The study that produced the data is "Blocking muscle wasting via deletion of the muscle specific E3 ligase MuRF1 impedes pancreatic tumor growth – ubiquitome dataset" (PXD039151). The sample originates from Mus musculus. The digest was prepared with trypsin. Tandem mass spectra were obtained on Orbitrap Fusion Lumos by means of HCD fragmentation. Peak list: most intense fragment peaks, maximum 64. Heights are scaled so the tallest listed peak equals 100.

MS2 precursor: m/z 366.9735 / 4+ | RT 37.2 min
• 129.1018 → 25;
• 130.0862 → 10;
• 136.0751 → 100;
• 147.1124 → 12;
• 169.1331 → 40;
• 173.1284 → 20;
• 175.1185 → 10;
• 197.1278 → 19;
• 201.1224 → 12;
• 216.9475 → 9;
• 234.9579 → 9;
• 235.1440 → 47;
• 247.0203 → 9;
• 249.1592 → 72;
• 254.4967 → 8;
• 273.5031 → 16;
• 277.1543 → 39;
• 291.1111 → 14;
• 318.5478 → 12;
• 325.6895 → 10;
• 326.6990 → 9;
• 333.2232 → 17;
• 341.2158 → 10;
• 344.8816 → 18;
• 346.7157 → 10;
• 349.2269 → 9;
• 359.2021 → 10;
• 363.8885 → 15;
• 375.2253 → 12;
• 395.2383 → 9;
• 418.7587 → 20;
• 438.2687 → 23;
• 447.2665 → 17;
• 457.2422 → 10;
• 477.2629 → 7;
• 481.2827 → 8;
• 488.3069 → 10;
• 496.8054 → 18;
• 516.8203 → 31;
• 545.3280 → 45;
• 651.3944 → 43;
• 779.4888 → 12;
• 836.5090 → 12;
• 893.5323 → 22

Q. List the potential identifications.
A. LYVPVK[+114.0429]GRPPPK (99%)

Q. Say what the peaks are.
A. 129.10 y_1-H2O, 130.09 y_1-NH3, 136.08 imm. Y, 147.11 y_1, 169.13 internal VP-CO, 197.13 internal VP, 249.16 a_2, 277.15 b_2, 341.22 y_3, 363.89 y_9(3+), 438.27 y_4, 447.27 y_7(2+), 496.81 y_8(2+), 545.33 y_9(2+), 651.39 y_6, 893.53 y_7

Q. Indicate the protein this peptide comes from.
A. Titin (Ttn, A2ASS6), residues 21502 to 21513.

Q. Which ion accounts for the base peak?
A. m/z 136.0751 corresponds to imm. Y, i.e. the immonium ion of tyrosine.